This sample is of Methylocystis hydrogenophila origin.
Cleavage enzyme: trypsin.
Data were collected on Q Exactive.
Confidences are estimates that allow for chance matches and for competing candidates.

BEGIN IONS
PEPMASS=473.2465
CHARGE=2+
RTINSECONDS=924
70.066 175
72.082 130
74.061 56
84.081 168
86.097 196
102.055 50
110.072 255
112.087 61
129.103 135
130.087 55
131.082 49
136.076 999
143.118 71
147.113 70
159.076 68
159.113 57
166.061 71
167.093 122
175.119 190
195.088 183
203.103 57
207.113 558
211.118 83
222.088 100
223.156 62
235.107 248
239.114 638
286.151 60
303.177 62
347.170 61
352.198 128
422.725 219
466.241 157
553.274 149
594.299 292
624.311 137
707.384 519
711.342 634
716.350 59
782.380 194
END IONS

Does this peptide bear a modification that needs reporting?
No, nothing to report.

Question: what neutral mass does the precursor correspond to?
M = (m/z − 1.00728) × 2 = 944.478 Da.

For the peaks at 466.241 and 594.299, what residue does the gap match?
The residue matching the gap of 128.058 is glutamine (Q), residue mass 128.059.

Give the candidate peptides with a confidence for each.
1) THIQYAGR | 0.99

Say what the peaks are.
y(1)+ (175.119), y(3)+ (303.177), y(4)+ (466.241), y(5)+ (594.299), y(6)+ (707.384), y(7)++ (422.725), b(2)+ (239.114), b(3)+ (352.198), y(3)-NH3+ (286.151), a(1)+ (74.061), a(2)+ (211.118), internal-YA-CO (207.113), internal-YA (235.107), imm L/I (86.097), imm H (110.072), imm R-NH3 (112.087), imm Y (136.076)

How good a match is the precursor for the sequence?
m/z (calc) = 473.2487; error = -4.6 ppm.

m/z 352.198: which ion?
m/z 352.198: b(3)+, the first 3 residues (THI), charge 1+.

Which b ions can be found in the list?
b2 and b3.

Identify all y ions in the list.
y1, y3, y4, y5, y6 and y7.